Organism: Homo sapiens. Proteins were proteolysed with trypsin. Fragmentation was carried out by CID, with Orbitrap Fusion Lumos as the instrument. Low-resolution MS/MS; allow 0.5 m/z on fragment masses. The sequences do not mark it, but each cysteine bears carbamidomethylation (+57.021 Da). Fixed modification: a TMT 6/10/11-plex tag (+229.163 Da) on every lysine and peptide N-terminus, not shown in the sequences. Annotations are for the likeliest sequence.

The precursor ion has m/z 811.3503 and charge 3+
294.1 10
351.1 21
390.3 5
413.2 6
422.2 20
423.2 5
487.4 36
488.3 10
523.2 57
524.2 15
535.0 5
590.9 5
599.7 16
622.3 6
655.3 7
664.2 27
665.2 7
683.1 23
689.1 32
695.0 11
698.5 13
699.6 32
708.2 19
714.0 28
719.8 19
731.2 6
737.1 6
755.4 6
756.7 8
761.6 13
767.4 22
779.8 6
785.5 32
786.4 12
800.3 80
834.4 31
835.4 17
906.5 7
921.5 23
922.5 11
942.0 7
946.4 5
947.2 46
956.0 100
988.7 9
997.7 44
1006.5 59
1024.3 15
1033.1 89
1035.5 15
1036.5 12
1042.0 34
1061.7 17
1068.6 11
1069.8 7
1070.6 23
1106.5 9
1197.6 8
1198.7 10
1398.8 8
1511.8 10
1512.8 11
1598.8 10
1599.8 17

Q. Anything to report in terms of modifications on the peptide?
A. Negative.

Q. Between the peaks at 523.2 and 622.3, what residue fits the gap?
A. That is a gap of 99.1, so it matches valine (V) (residue mass 99.1).

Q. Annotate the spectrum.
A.
ion	m/z
y2 +CD	294.1
y3 +G	351.1
y4 +A	422.2
y5 +T	523.2
y6 +V	622.3
y8 +PD	834.4
y9 +S	921.5
y10 +N	1035.5
y11 +A	1106.5
b3 +AGE	487.4
b5 +PN	698.5
b6 +S	785.5
b9 +PDA	1068.6
b9++	535.0
b10 +E	1197.6
b11++ +E	664.2
b12++ +A	699.6
b13 +N	1511.8
b13++	756.7
b14 +S	1598.8
b14++	800.3
b17-H2O++	946.4
y4 M+1	423.2
b3 M+1	488.3
y5 M+1	524.2
b6 M+1	786.4
y8 M+1	835.4
y9 M+1	922.5
y10 M+1	1036.5
b13 M+1	1512.8

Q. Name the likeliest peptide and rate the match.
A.
#1 AGEPNSPDAEEANSPDVTAGCD (99%)

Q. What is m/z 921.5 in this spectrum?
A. The ion y9 accounts for m/z 921.5: the last 9 residues (SPDVTAGCD), charge 1+.

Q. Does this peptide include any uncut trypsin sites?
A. It has none.

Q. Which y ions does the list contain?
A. y2, y3, y4, y5, y6, y8, y9, y10 and y11.